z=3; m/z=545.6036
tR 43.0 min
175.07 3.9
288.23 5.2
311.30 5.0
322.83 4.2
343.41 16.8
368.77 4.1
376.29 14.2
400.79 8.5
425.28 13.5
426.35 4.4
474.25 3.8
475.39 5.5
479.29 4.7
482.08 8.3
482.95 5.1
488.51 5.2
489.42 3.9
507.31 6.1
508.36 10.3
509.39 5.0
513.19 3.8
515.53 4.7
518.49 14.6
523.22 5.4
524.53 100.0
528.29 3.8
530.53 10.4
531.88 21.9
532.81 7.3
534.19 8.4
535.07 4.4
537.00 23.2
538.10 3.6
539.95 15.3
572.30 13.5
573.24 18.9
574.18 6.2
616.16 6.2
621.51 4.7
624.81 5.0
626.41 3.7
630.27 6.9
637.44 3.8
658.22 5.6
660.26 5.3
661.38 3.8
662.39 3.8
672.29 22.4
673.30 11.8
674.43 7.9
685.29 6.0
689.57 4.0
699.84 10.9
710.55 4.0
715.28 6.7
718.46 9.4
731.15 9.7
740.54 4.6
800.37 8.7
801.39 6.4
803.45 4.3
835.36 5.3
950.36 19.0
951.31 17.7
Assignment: (+229.16)-C(+125.05)DVYDIM(+15.99)HLR
Posterior probability: 99%
Precursor error: +5.8 ppm | Share of listed intensity explained: 36% | Cleavages seen: 8 of 9 | Protein match: NADH dehydrogenase [ubiquinone] 1 alpha subcomplex subunit 9, mitochondrial (Ndufa9, Q9DC69) | Protein positions: 86-95
Peak assignments:
175.07,y1
288.23,y2
343.41,y5 2+
400.79,y6 2+
425.28,y3
426.35,y3 M+1
482.08,y7 2+
531.88,y8 2+
539.95,parent-H2O 3+
572.30,y4
573.24,b2
574.18,b2 M+1
672.29,b3
673.30,b3 M+1
685.29,y5
731.15,b9 2+
800.37,y6
835.36,b4
950.36,b5

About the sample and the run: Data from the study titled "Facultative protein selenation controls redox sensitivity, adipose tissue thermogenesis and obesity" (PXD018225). The sample comes from Mus musculus. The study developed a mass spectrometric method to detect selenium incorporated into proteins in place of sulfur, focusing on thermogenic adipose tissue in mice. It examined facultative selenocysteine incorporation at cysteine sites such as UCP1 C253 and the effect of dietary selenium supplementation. Peptides were produced with trypsin as the protease. Fragmentation was carried out by CID, with LTQ Orbitrap Velos as the instrument. Fragments were measured at unit resolution, so match them within 0.5 m/z.